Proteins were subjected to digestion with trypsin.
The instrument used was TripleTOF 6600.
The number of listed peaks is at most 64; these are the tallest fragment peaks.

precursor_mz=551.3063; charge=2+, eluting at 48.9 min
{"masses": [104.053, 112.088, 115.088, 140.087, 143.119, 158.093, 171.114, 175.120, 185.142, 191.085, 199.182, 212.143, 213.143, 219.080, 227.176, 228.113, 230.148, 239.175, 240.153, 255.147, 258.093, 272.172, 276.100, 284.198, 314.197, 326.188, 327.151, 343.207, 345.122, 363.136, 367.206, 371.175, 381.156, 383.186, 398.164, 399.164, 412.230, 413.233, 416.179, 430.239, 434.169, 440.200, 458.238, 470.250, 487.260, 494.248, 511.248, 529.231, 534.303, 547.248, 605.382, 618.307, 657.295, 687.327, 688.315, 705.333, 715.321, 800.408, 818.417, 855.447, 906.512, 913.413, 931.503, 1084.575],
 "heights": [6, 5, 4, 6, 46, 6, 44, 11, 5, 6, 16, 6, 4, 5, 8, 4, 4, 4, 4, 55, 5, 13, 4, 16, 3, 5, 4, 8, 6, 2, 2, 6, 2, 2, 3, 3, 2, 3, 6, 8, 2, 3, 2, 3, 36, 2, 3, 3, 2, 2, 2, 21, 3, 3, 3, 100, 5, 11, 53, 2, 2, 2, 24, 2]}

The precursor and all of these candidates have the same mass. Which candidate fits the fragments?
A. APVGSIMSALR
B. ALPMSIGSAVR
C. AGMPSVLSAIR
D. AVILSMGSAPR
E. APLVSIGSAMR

D, that is, AVILSMGSAPR.

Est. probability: 99%
Ions assigned: 104.053 -> M immonium; 112.088 -> R-17 immonium; 143.119 -> a_2; 158.093 -> y_1-17; 171.114 -> b_2; 175.120 -> y_1; 191.085 -> internal SM-28; 199.182 -> internal IL-28; 219.080 -> internal SM; 227.176 -> internal IL; 255.147 -> y_2-17; 258.093 -> internal SMG-18; 272.172 -> y_2; 276.100 -> internal SMG; 284.198 -> b_3; 326.188 -> y_3-17; 343.207 -> y_3; 363.136 -> internal SMGS; 412.230 -> y_4-18; 430.239 -> y_4; 487.260 -> y_5; 618.307 -> y_6; 687.327 -> y_7-18; 688.315 -> y_7-17; 705.333 -> y_7; 800.408 -> y_8-18; 818.417 -> y_8; 931.503 -> y_9